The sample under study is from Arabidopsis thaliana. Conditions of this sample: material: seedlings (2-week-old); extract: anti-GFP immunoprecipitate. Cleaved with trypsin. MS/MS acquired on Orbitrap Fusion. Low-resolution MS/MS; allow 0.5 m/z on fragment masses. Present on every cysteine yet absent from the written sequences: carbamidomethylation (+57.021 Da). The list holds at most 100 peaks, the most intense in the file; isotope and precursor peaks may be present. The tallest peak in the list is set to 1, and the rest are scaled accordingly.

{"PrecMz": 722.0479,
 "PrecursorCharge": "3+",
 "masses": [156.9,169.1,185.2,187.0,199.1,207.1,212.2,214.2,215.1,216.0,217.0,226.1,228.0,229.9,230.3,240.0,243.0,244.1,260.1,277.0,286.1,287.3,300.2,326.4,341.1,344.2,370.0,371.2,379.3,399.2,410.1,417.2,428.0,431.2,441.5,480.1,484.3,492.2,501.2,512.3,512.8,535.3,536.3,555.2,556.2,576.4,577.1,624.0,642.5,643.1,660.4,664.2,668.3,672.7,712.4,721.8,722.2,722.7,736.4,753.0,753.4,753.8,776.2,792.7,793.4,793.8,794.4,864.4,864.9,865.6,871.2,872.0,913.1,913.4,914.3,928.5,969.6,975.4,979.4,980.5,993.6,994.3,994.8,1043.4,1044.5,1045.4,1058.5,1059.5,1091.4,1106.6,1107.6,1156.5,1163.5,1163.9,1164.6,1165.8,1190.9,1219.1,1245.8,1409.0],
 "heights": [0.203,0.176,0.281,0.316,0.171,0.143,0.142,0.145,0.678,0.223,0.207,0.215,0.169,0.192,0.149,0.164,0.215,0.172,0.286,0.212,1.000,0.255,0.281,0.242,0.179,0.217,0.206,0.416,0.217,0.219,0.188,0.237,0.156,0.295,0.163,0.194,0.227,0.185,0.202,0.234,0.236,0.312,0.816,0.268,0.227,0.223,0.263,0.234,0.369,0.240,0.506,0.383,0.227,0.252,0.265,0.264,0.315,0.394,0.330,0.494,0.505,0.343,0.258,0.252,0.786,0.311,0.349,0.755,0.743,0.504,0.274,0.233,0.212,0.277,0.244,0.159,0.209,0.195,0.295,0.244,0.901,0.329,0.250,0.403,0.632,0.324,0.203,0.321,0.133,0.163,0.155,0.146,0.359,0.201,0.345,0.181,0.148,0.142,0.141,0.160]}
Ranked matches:
  TNKQTSPPFGLEAGTVFELK	near certain, 99%
Chemical formula: C98H154N24O31 | Monoisotopic mass: 2163.1212 Da | Mass error: +0.3 ppm | Cleavages seen: 11 of 19 | Observed mass: 2163.122 Da
Peaks accounted for:
- y9, 993.6
- y4, 536.3
- y7, 793.4
- y8, 864.4
- b6, 660.4
- y14++, 753.0
- y6, 736.4
- y2, 260.1
- b7++, 379.3
- b3, 344.2
- b10, 1058.5
- y18++ or y9-H2O, 975.4
- b2-NH3, 199.1
- y10, 1106.6
- b8++, 428.0